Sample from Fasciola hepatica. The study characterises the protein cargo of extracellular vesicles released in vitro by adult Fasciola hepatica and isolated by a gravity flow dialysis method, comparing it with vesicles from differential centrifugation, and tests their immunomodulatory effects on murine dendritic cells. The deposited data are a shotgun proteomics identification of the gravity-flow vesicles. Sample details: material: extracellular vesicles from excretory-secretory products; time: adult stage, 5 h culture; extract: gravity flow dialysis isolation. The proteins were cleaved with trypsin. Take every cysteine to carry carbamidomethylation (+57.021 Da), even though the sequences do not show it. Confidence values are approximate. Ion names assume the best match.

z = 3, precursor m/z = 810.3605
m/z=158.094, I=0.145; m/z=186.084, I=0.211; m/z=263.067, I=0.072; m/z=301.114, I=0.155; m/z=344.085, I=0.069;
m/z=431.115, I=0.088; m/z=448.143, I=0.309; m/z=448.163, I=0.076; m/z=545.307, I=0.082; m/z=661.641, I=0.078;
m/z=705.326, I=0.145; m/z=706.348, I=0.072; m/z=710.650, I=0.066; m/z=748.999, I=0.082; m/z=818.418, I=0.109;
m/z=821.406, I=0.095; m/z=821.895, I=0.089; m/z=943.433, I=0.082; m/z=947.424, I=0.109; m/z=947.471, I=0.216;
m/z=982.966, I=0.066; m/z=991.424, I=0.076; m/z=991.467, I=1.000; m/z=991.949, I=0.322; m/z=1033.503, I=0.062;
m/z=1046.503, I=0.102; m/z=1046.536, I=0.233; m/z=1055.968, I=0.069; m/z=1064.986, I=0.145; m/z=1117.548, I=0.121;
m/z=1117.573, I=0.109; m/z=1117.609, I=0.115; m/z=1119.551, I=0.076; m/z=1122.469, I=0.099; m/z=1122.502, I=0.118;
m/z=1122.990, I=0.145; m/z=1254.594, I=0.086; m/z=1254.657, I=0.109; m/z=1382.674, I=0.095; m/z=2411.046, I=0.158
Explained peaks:
y5: 545.307
y6 +C: 705.326
y7 +I: 818.418
y8 +E: 947.471
y9 +V: 1046.536
y10 +A: 1117.573
y12 +QH: 1382.674
y14++ +MQ: 821.406
y17++ +PNE: 991.467
y18++ +M(ox): 1064.986
y19++ +D: 1122.502
b2 +NA: 186.084
b3 +D: 301.114
b4 +M(ox): 448.143
y17-NH3++: 982.966
y18-H2O++: 1055.968
b4-NH3: 431.115
a2: 158.094
Plausible peptides: {"NADM(ox)PNEMQQHAVEICAEAVR": "99%"}
Mods: oxidation on M4 | Theoretical neutral mass: 2428.0570 Da | Precursor mass error: +1.1 ppm | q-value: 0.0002 | Precursor neutral mass: 2428.060 Da